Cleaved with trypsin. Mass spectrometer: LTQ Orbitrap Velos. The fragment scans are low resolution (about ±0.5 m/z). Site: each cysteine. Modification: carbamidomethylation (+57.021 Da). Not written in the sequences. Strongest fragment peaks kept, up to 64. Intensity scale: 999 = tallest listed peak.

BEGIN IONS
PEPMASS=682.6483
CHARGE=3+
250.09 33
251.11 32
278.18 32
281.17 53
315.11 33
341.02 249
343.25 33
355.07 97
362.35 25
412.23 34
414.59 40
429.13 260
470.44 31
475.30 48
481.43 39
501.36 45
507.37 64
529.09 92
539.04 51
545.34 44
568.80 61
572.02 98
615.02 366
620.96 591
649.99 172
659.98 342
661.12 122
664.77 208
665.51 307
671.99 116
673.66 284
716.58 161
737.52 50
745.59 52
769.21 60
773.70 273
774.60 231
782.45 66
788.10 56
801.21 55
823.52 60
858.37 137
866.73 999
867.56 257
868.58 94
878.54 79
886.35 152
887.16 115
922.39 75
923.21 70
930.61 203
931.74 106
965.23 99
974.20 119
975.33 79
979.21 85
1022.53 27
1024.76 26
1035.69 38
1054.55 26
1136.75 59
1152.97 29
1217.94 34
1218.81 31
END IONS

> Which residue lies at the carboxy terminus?
The residue is arginine (R).

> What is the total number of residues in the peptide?
17 amino acid residues.

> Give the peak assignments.
  475.30 y4
  529.09 y9^2
  659.98 y11^2 +DF
  716.58 y12^2 +L
  773.70 y13^2 +N
  866.73 y14^2 +W
  930.61 y15^2 +Q
  620.96 y15^3
  974.20 y16^2 +S
  649.99 y16^3
  315.11 b3 +VSQ
  501.36 b4 +W
  545.34 b9^2

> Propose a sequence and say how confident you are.
VSQWNLDFVEHSEQGDR (near certain, 99%)

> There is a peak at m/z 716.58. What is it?
The signal at m/z 716.58 corresponds to y12^2, namely the last 12 residues (LDFVEHSEQGDR), charge 2+.

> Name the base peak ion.
At m/z 866.73: y14^2, corresponding to the last 14 residues (WNLDFVEHSEQGDR), charge 2+.